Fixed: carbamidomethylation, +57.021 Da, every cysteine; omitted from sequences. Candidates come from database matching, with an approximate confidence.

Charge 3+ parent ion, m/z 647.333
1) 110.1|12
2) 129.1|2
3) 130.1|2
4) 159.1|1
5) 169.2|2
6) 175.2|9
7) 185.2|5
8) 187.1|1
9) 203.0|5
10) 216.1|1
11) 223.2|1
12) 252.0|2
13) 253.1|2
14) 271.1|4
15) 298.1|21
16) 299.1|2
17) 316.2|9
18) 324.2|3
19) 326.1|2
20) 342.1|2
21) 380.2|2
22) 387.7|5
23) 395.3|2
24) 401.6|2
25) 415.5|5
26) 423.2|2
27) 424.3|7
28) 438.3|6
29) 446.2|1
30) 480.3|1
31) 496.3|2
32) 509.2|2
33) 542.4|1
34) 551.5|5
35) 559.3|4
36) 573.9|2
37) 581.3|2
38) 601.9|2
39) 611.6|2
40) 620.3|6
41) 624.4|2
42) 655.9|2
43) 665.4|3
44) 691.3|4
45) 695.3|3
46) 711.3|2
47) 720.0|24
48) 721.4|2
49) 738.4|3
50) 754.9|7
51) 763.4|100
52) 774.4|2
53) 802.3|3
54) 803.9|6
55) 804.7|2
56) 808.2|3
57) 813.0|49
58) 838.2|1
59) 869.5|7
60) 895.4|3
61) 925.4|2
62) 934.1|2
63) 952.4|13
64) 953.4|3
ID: DSLVSGAAHREEELSALR
Confidence in the match: 99%
Chemical formula: C80H134N26O30; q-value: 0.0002; Order not fixed by the main ion series: D1-S2, G6-A7, H9-L17
Fragment annotation:
110.1,imm(H)
175.2,y1
203.0,b2
298.1,b3-H2O
316.2,b3
620.3,y10 2+
655.9,y11 2+
720.0,y13 2+
763.4,y14 2+
813.0,y15 2+
869.5,y16 2+

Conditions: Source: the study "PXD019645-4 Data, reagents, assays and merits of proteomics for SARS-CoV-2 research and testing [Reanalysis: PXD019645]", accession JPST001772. Digestion of the proteins employed trypsin. The instrument in this experiment was Orbitrap Fusion Lumos. MS2 resolution: low (0.5 m/z tolerance).